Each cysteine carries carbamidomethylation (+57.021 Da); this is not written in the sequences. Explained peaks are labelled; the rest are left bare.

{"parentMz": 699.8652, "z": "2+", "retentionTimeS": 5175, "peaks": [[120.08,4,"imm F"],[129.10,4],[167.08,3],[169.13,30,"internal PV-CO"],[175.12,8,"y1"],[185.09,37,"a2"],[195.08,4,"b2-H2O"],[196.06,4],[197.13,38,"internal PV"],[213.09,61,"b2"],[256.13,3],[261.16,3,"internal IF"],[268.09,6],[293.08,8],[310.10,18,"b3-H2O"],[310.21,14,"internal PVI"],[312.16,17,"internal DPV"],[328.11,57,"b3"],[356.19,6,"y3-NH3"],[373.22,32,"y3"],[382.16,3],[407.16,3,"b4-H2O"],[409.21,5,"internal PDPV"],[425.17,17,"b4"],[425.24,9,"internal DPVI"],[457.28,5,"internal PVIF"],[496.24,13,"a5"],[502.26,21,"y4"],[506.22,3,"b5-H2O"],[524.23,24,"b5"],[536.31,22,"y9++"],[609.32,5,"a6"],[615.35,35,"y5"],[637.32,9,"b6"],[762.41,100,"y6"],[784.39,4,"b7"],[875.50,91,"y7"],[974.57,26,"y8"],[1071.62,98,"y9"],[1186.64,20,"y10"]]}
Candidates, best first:
  DPDPVIFLEPTR: 99%
Formula: C64H99N15O20
Error: -2.3 ppm
Bond coverage: 9 of 11

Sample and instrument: The sample under study is from Methylocystis hydrogenophila. The sample: strain: SC2; material: cells. The peptides come from proteins digested with trypsin. The instrument in this experiment was Q Exactive.